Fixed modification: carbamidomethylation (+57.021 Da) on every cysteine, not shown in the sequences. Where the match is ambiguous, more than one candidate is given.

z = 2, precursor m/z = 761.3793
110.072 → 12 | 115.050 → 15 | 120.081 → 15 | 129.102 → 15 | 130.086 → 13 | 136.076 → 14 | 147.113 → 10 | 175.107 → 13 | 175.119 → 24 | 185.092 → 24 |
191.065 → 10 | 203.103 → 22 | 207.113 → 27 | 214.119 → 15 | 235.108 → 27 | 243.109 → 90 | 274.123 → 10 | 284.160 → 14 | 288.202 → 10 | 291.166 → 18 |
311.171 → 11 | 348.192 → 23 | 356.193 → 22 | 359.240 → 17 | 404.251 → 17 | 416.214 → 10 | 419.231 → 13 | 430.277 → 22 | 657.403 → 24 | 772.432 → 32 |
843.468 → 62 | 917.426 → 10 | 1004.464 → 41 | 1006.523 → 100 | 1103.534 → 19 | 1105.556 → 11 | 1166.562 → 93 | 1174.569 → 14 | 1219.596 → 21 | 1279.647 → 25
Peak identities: 1006.52: y9, 1166.56: y10, 243.11: b3, 843.47: y8, 772.43: y7, 207.11: internal-YA-CO, 235.11: internal-YA, 1279.65: y11, 175.12: y1, 657.40: y6, 356.19: b4, 430.28: y4, 359.24: y3, 115.05: b2, 136.08: imm(Y), 274.12: internal-LC, 288.20: y2
Putative IDs:
- GGQLCYADNIAALR, 99%
Mass error: +2.3 ppm
Matched intensity: 62%
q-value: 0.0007
Measured neutral mass: 1520.744 Da

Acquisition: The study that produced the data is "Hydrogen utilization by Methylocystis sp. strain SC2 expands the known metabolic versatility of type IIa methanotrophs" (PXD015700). The specimen is from Methylocystis hydrogenophila. Sample details: strain: SC2; material: cells. For digestion, trypsin was used. Instrument used: Q Exactive.